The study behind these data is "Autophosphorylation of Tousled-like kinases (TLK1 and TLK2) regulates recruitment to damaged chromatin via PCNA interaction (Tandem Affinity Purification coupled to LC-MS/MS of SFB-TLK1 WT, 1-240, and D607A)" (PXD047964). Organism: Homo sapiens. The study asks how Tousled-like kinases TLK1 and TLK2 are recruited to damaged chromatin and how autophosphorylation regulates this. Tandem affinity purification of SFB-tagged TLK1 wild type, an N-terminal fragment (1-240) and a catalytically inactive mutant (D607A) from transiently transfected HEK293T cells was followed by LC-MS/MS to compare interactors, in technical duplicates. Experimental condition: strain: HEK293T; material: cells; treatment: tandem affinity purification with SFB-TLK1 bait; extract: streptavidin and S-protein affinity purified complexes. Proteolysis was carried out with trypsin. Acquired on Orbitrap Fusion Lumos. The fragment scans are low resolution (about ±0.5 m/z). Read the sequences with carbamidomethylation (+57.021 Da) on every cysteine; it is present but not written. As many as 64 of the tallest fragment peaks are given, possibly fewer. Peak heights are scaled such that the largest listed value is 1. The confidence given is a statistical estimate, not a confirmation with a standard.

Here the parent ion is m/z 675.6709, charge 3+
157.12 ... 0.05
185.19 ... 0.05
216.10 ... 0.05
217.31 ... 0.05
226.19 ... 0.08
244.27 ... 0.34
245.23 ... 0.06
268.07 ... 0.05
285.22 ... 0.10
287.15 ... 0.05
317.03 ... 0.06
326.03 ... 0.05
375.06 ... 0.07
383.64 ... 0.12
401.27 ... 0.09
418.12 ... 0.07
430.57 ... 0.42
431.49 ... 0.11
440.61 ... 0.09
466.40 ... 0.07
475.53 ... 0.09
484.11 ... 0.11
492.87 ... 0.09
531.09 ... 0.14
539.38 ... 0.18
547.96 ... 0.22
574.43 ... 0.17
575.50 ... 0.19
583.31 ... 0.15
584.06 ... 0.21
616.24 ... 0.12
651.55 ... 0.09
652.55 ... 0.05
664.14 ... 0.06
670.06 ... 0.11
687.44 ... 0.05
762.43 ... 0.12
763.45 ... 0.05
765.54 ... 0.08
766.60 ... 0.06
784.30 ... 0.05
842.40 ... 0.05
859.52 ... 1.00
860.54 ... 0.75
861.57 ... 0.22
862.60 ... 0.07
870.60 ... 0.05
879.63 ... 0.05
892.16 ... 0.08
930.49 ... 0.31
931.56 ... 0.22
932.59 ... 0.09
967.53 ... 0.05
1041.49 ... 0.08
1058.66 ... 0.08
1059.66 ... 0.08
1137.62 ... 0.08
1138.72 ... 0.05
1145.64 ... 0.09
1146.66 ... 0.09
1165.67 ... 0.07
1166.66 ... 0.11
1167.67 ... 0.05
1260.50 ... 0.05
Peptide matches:
1) RKPPTAN(deam)NSQAPSTNSEPK	0.40
2) RKPPTANNSQAPSTN(deam)SEPK	0.30
3) RKPPTANN(deam)SQAPSTNSEPK	0.20
Protein: Serine/threonine-protein kinase tousled-like 1 (TLK1, Q9UKI8) | Position in protein: 349-367 | Species: Homo sapiens | Observed mass: 2023.991 Da
Peak annotations for the first candidate:
* 226.19 = y2-H2O
* 244.27 = y2
* 285.22 = b2
* 383.64 = b7++ or b11-H2O+++
* 430.57 = y8++
* 475.53 = b9-H2O++
* 539.38 = b10-H2O++
* 574.43 = y5
* 584.06 = b11++
* 651.55 = b6
* 670.06 = p-H2O+++
* 762.43 = y7
* 763.45 = y7 isotope
* 842.40 = y8-NH3
* 859.52 = y8
* 930.49 = y9
* 931.56 = y9 isotope
* 967.53 = b9
* 1058.66 = y10
* 1145.64 = y11
* 1166.66 = b11
* 1167.67 = b11 isotope